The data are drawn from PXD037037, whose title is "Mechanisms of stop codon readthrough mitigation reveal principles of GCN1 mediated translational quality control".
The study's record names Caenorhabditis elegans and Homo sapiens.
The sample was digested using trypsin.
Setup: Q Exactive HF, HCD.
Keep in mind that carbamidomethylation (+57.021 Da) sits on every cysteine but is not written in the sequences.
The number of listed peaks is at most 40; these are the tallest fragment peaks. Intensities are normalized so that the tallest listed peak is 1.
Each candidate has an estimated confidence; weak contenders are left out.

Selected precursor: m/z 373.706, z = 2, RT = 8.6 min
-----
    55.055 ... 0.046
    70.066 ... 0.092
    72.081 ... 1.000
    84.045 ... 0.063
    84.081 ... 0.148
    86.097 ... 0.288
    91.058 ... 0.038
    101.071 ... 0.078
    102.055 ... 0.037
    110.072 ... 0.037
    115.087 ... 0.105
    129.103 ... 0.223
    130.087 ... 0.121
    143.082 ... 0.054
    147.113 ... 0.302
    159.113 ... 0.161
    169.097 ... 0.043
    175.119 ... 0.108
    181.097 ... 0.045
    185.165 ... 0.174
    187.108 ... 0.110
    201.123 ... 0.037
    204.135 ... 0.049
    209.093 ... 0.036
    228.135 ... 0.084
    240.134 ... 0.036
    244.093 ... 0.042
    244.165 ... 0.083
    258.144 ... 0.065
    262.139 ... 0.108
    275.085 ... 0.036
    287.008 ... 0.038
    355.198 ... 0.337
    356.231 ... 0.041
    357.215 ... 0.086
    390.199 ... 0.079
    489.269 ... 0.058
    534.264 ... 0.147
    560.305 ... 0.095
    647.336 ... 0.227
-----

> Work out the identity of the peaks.
y1 +K = 147.113; y2 +D = 262.139; y3 +Q = 390.199; y4 +V = 489.269; y5 +A = 560.305; y6 +S = 647.336; b2 +VS = 187.108; b3 +A = 258.144; b4 +V = 357.215; y1-H2O = 129.103; y1-NH3 = 130.087; b2-H2O = 169.097; b3-H2O = 240.134; a2 = 159.113; int(VQ) = 228.135; int(QD) = 244.093; imm. V = 72.081; imm. Q-NH3 = 84.045; imm. K-NH3 = 84.081; imm. Q = 101.071

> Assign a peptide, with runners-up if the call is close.
- VSAVQDK (0.99)

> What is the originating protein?
Calx-beta domain-containing protein (ncx-2, H2KYP2, Caenorhabditis elegans), residues 857 to 863 (other genes whose proteins hold it: 1).

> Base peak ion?
m/z 72.081: imm. V, the immonium ion of valine.

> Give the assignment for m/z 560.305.
Assignment for m/z 560.305: y5, i.e. the last 5 residues (AVQDK), charge 1+.